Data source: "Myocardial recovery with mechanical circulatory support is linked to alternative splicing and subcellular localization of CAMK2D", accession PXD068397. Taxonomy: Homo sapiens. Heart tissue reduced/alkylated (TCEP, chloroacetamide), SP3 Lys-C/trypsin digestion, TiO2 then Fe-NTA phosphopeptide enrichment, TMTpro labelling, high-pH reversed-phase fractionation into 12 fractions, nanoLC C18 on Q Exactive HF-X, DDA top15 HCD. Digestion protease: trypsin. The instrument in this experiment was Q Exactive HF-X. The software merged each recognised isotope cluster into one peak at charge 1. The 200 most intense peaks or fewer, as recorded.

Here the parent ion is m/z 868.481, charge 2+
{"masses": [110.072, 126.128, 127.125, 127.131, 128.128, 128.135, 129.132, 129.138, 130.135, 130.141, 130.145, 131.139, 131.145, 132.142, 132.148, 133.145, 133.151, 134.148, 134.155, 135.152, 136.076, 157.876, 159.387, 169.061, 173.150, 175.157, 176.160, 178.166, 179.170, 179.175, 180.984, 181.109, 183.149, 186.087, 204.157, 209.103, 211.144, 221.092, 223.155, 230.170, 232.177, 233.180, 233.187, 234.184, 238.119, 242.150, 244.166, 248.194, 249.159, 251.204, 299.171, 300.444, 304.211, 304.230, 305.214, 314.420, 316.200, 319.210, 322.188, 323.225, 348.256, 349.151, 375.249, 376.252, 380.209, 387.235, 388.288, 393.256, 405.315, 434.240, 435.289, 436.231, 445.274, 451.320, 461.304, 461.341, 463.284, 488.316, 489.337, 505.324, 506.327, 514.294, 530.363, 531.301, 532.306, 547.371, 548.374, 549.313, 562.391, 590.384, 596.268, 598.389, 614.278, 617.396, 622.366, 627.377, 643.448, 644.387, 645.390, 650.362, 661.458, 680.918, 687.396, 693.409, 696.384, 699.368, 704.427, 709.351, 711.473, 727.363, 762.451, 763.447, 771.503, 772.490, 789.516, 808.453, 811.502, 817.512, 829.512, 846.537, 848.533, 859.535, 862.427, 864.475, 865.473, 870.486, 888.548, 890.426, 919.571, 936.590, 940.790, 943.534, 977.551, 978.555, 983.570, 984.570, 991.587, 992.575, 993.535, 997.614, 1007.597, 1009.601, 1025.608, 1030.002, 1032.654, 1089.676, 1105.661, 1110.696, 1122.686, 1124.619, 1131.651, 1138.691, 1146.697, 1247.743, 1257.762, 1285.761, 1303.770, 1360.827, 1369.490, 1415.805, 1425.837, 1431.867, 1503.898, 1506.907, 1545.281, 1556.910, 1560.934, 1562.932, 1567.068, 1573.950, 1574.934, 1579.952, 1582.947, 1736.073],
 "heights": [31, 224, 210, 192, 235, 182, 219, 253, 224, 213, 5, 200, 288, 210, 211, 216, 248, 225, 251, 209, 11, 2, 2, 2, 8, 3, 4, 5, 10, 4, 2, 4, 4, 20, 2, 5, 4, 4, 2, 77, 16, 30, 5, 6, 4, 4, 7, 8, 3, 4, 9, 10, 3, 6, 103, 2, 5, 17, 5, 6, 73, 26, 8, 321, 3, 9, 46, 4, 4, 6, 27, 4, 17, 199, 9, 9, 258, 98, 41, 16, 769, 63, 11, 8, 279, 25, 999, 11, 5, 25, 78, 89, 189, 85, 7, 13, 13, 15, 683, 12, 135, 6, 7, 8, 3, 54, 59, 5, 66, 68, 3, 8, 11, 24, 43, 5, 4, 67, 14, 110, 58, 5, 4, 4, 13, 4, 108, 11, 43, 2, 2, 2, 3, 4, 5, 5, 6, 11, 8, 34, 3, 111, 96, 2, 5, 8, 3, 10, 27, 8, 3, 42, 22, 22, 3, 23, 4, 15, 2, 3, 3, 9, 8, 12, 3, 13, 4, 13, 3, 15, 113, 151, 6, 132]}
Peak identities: 451.320 = y1 +K[TMTpro] | 548.374 = y2 +P | 661.458 = y3 +L | 789.516 = y4 +Q | 846.537 = y5 +G | 1009.601 = y6 +Y | 1122.686 = y7 +L | 376.252 = b1 +[TMTpro]-A | 463.284 = b2 +S | 614.278 = b3 +C[Trioxidation] | 727.363 = b4 +L | 890.426 = b5 +Y | 530.363 = y2-H2O | 643.448 = y3-H2O | 771.503 = y4-H2O | 772.490 = y4-NH3 | 829.512 = y5-NH3 | 992.575 = y6-NH3 | 1105.661 = y7-NH3 | 445.274 = b2-H2O | 596.268 = b3-H2O | 709.351 = b4-H2O | 348.256 = a1 | 435.289 = a2 | 699.368 = a4 | 862.427 = a5 | 183.149 = internal LP-CO | 186.087 = internal GQ | 211.144 = internal LP | 221.092 = internal YG | 242.150 = internal QL | 299.171 = internal GQL | 349.151 = internal YGQ | 136.076 = imm Y | 305.214 = cleaved tag | 126.128 = reporter | 127.125 = reporter | 127.131 = reporter | 128.128 = reporter | 128.135 = reporter | 129.132 = reporter | 129.138 = reporter | 130.135 = reporter | 130.141 = reporter | 130.145 = reporter | 131.139 = reporter | 131.145 = reporter | 132.142 = reporter | 132.148 = reporter | 133.145 = reporter | 133.151 = reporter | 134.148 = reporter | 134.155 = reporter | 135.152 = reporter
Proposed peptides:
1. [TMTpro]-ASC[Trioxidation]LYGQLPK[TMTpro] (90%)
Mods: a TMTpro tag on the N-terminus, trioxidation on C3 and a TMTpro tag on K10 | Theoretical neutral mass: 1734.9472 Da | Bonds covered: 9 of 9 | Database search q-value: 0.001 | Species: Homo sapiens | Precursor neutral mass: 1734.947 Da | Residues the ladder does not order: none